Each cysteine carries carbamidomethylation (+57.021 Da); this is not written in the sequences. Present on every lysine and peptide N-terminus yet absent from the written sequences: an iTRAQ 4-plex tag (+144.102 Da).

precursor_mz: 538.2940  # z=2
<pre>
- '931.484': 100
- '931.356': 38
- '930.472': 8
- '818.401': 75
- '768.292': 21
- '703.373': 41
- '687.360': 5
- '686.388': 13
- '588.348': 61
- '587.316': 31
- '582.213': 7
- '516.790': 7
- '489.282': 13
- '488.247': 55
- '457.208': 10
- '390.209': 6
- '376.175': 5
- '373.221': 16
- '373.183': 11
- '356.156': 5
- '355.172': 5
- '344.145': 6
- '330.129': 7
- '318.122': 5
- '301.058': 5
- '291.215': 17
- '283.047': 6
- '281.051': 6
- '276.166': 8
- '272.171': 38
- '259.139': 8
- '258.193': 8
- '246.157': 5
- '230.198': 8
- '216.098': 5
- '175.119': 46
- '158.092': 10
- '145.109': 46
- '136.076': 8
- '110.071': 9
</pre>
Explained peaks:
  175.119 y_1 +R
  276.166 y_2 +T
  390.209 y_3 +N
  489.282 y_4 +V
  588.348 y_5 +V
  703.373 y_6 +D
  818.401 y_7 +D
  258.193 b_1 +I
  373.221 b_2 +D
  488.247 b_3 +D
  587.316 b_4 +V
  686.388 b_5 +V
  158.092 y_1-NH3
  259.139 y_2-NH3
  373.183 y_3-NH3
  230.198 a_1
  216.098 int(NT)
  330.129 int(DDV)
  145.109 cleaved tag
Peptide matches:
1. IDDVVNTR 0.99
Mods: only the fixed ones | Formula: C42[13C]3H78N13[15N]O16 | Calculated monoisotopic mass: 1074.5791 Da | Error: -5.3 ppm | Cleavages seen: 7 of 7 | Source protein: T-complex protein 1 subunit delta (Cct4, P80315) | Position in protein: 532-539 | Species: Mus musculus | Measured neutral mass: 1074.573 Da

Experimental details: Material from Mus musculus was analysed. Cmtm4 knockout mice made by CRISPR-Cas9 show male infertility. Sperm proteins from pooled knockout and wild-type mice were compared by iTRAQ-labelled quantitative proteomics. Sample details: material: sperm; itraq mix: Cmtm4 knockout and wild type. Enzymatic digestion was performed using trypsin. The instrument used was Q Exactive.